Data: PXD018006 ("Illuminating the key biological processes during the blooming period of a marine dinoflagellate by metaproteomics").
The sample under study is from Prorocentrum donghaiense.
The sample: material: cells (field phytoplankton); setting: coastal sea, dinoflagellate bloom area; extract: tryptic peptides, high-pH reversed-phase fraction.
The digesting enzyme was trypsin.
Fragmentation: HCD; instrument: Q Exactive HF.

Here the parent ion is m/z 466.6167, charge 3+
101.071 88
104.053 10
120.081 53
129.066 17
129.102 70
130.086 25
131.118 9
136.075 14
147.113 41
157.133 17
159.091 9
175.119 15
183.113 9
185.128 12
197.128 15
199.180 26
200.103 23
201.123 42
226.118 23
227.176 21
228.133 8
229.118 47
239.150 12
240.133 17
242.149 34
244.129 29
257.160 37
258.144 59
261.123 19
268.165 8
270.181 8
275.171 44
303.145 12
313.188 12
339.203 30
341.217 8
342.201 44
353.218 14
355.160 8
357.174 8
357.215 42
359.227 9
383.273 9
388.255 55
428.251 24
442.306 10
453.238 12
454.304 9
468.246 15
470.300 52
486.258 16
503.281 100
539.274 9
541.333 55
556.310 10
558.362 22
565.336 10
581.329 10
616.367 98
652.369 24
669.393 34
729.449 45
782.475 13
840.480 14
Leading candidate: DKILAQLLDLQK
Estimated confidence: secure, 99%
Monoisotopic mass: 1396.8290 Da | Precursor error: -0.5 ppm | Bond coverage: 10 of 11 | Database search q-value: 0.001 | Source protein: Serine protease (PCOR1329_LOCUS3496, A0ABN9PKD1) | Protein positions: 561-572 | Order taken from the database: D1-K2
Peak annotations:
147.113 → y1+
275.171 → y2+
388.255 → y3+
503.281 → y4+
616.367 → y5+
729.449 → y6+
244.129 → b2+
357.215 → b3+
470.300 → b4+
541.333 → b5+
669.393 → b6+
782.475 → b7+
129.102 → y1-H2O+
130.086 → y1-NH3+
257.160 → y2-H2O+
258.144 → y2-NH3+
486.258 → y4-NH3+
840.480 → y7-NH3+
226.118 → b2-H2O+
339.203 → b3-H2O+
652.369 → b6-NH3+
157.133 → int LA-CO
185.128 → int LA
199.180 → int IL-CO
200.103 → int AQ
201.123 → int LD-CO
227.176 → int IL
229.118 → int LD
242.149 → int QL
313.188 → int LAQ
342.201 → int LLD
357.174 → int DLQ
101.071 → Q immonium